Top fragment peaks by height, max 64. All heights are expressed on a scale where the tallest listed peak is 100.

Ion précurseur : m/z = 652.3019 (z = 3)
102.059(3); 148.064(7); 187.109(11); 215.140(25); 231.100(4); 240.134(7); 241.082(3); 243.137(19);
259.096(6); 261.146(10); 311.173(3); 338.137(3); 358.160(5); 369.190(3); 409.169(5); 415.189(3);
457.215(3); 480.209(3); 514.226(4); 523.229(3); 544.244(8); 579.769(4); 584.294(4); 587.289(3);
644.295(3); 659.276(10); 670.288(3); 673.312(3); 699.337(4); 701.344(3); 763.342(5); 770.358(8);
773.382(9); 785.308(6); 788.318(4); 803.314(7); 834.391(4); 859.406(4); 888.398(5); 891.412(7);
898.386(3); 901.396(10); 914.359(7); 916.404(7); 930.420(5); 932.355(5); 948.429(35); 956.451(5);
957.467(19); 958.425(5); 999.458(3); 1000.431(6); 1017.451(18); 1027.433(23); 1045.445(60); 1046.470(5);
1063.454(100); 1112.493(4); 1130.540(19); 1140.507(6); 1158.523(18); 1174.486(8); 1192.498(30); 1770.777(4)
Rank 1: EEPAAAGSGAASPSAAEKGEPA [0.90]
Modified residues: none | Chemical formula: C80H127N23O34 | Precursor error: -3.9 ppm | Bond coverage: 6 of 21 | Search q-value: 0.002 | From protein: Myristoylated alanine-rich C-kinase substrate (MARCKS, P29966) | Location: 70-91 | Species: Homo sapiens | Observed mass: 1953.884 Da | Order not fixed by the main ion series: P3-G9, A10-S12, S14-A15, A16-E20, P21-A22
Ions assigned:
102.059(3) <a1>; 148.064(7) <none>; 187.109(11) <y2>; 215.140(25) <none>; 231.100(4) <a2>; 240.134(7) <none>; 241.082(3) <b2-H2O>; 243.137(19) <none>;
259.096(6) <b2>; 261.146(10) <none>; 311.173(3) <none>; 338.137(3) <b3-H2O>; 358.160(5) <none>; 369.190(3) <none>; 409.169(5) <b4-H2O>; 415.189(3) <none>;
457.215(3) <none>; 480.209(3) <b5-H2O>; 514.226(4) <none>; 523.229(3) <none>; 544.244(8) <none>; 579.769(4) <none>; 584.294(4) <y13-H2O 2+>; 587.289(3) <none>;
644.295(3) <none>; 659.276(10) <none>; 670.288(3) <none>; 673.312(3) <none>; 699.337(4) <none>; 701.344(3) <y7>; 763.342(5) <none>; 770.358(8) <b9>;
773.382(9) <none>; 785.308(6) <none>; 788.318(4) <none>; 803.314(7) <none>; 834.391(4) <none>; 859.406(4) <y9>; 888.398(5) <none>; 891.412(7) <none>;
898.386(3) <none>; 901.396(10) <none>; 914.359(7) <none>; 916.404(7) <none>; 930.420(5) <none>; 932.355(5) <none>; 948.429(35) <none>; 956.451(5) <y10>;
957.467(19) <none>; 958.425(5) <none>; 999.458(3) <b12>; 1000.431(6) <none>; 1017.451(18) <none>; 1027.433(23) <none>; 1045.445(60) <none>; 1046.470(5) <none>;
1063.454(100) <none>; 1112.493(4) <none>; 1130.540(19) <none>; 1140.507(6) <none>; 1158.523(18) <none>; 1174.486(8) <none>; 1192.498(30) <none>; 1770.777(4) <none>

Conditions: The sample derives from Homo sapiens. The peptides were measured without protease digestion. Instrument | TripleTOF 5600.